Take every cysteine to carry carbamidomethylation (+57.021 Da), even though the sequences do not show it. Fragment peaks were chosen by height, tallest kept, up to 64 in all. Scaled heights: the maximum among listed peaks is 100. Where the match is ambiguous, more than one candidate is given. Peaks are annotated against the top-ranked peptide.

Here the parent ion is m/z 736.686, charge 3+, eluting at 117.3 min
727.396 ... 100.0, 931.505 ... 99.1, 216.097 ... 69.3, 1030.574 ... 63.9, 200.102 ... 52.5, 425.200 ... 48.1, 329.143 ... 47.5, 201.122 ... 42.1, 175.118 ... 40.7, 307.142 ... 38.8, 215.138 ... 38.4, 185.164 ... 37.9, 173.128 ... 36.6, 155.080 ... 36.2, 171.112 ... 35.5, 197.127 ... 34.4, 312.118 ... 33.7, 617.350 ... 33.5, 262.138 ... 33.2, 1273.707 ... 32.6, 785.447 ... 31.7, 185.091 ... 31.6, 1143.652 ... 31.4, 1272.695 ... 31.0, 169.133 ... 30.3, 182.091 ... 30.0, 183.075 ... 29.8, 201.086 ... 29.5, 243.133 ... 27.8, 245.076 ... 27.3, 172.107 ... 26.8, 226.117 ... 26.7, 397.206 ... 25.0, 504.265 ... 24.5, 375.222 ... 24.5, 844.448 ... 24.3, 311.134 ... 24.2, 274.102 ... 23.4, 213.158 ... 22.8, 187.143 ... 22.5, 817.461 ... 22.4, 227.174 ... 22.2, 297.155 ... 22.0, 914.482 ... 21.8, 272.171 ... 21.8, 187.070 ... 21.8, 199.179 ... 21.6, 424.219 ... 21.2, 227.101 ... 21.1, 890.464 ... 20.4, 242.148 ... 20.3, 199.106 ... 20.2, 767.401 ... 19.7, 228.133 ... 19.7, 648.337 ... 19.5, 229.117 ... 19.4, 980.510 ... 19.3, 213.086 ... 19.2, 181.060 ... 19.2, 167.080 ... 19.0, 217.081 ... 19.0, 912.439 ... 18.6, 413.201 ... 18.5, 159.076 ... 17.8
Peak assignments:
y_2 307.142
y_5 648.337
y_7 890.464
b_2 187.070
b_3 274.102
a_2 159.076
Top hit: ADSLKDEMDEALNKVEICK
Confidence: very likely, 90%
Modifications: only the fixed ones | Formula: C91H154N24O35S2 | Calculated mass: 2207.0450 Da | Share of listed intensity explained: 7% | Cleavages seen: 5 of 18 | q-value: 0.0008 | Source protein: Rho GTPase-activating protein 17 (arhgap17b, A0A671YHQ2) | Protein's organism: Sparus aurata | Observed mass: 2207.036 Da | Order not fixed by the main ion series: A1-D2, L4-L12, N13-K14, V15-I17, C18-K19

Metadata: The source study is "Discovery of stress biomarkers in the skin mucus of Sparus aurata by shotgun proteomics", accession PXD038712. Sampled organism(s): Sparus aurata. Sample details: material: skin mucus; treatment: hypoxia. The peptides result from digestion with trypsin. What were the spectra measured on? Q Exactive.